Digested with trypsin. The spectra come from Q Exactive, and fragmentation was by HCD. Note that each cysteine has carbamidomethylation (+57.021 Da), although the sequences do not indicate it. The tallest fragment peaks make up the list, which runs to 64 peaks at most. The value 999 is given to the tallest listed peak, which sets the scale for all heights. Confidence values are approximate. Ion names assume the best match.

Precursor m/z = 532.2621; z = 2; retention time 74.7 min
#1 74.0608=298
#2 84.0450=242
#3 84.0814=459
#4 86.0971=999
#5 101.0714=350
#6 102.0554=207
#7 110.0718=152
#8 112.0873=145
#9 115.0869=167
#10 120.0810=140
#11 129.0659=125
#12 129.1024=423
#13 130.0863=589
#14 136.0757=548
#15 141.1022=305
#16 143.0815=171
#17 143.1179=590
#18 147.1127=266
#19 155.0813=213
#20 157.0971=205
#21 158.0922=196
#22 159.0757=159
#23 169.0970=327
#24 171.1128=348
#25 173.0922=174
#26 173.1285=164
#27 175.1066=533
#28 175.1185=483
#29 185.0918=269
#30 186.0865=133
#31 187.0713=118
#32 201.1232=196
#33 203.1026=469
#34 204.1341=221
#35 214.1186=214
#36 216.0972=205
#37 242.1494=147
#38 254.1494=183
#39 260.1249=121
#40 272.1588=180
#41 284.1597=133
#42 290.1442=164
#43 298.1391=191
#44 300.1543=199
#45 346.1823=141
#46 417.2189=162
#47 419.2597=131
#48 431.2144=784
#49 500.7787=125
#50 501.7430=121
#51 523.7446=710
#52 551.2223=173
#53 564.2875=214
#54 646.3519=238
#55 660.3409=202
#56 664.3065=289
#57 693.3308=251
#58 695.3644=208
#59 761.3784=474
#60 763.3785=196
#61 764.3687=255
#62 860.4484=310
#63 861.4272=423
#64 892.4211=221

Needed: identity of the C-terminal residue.
Arginine, symbol R.

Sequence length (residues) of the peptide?
11 residues in total.

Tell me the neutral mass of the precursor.
1062.510 Da, found by subtracting 1.00728 from the m/z and multiplying the difference by 2.

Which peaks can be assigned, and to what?
a1 74.0608, imm E-H2O 84.0450, imm E 102.0554, imm R-NH3 112.0873, imm F 120.0810, y1-NH3 158.0922, a2 175.1066, y1 175.1185, b2-H2O 185.0918, int(AGG) 186.0865, b2 203.1026, a3 272.1588, int(PAE) 298.1391, b3 300.1543, y4 346.1823, y5 417.2189, y9(2+) 431.2144, p-NH3(2+) 523.7446, y6 564.2875, y7 693.3308, y8 764.3687, y9 861.4272

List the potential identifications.
1. TTPAEFAGGGR (prob. 99%)

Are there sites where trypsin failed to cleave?
Missed sites: 0.

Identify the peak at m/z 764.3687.
Ion y8 is the peak at m/z 764.3687: the last 8 residues (AEFAGGGR), charge 1+.

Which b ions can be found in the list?
b2 and b3.

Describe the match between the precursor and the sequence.
The calculated m/z comes out at 532.2620, for an error of +0.2 ppm.